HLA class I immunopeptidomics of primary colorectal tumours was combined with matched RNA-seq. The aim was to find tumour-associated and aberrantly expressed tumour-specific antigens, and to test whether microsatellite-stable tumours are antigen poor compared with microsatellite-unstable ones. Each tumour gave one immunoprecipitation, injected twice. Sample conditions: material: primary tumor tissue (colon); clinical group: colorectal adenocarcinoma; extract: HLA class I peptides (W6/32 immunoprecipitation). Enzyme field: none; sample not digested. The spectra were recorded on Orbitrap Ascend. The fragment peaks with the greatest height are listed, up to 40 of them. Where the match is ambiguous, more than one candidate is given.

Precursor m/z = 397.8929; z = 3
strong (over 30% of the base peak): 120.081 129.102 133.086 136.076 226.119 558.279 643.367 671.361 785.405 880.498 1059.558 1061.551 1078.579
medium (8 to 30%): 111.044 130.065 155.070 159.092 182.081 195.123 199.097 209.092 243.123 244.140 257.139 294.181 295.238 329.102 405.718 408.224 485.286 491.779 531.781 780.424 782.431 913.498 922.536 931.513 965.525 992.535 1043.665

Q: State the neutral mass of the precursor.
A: The calculation (m/z − 1.00728) × 3 returns 1190.657 Da.

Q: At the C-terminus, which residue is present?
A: The residue is phenylalanine (F).

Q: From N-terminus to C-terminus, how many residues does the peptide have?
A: 9 residues.

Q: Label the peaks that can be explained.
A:
y(2): 294.181
y(3): 408.224
y(8): 1078.579
b(4): 485.286
b(5): 671.361
y(8)-NH3: 1061.551
a(5): 643.367
internal-SRQW: 558.279
F immonium: 120.081
W immonium: 159.092

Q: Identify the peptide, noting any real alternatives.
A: ISRQWLNKF (prob. 0.99)

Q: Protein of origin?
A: Ubiquitin carboxyl-terminal hydrolase 33 (USP33, Q8TEY7), residues 742 to 750.

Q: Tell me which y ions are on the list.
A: y2, y3 and y8.